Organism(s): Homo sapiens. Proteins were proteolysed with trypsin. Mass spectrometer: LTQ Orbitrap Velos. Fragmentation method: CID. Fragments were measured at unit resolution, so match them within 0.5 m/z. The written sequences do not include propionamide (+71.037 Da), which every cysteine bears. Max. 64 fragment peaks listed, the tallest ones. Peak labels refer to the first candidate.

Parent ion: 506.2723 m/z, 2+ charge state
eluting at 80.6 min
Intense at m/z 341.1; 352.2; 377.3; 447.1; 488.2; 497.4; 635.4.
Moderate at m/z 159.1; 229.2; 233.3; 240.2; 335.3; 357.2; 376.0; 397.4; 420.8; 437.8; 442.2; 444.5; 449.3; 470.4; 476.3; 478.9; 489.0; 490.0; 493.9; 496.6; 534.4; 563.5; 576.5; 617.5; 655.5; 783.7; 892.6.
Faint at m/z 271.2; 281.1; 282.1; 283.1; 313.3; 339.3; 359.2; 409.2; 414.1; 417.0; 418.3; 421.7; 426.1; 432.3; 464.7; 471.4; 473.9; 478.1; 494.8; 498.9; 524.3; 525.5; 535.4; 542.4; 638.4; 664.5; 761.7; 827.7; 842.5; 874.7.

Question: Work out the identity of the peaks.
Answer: [(233.3, "y2"), (359.2, "y4-H2O"), (377.3, "y4"), (449.3, "b4"), (476.3, "y5"), (497.4, "prec-H2O²⁺"), (563.5, "y6"), (635.4, "b6"), (664.5, "y7"), (892.6, "b9")]

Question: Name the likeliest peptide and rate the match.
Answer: LSFTSVGSIT, very high, 99%

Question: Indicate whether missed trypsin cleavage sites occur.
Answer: No.